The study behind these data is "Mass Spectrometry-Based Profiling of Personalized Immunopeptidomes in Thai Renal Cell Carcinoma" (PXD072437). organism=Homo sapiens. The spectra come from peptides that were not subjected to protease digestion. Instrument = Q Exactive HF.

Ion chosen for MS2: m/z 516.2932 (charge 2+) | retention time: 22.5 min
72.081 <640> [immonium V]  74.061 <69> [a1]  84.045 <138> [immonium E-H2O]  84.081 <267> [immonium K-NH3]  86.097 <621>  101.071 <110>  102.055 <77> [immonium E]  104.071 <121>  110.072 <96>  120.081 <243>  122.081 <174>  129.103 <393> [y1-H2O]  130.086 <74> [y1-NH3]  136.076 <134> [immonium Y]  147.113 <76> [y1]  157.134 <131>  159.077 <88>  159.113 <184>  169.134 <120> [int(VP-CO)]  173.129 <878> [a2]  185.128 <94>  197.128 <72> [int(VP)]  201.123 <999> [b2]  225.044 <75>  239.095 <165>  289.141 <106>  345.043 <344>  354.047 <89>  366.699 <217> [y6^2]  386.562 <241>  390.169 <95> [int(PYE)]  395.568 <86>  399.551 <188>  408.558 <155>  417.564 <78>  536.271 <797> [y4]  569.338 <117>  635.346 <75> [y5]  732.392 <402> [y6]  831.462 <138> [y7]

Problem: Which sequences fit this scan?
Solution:
#1 TVVPVPYEK (firm, 99%)

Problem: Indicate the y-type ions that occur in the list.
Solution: y1, y4, y5, y6 and y7.

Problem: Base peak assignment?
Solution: The ion observed at m/z 201.123 is b2. It represents the first 2 residues (TV), charge 1+.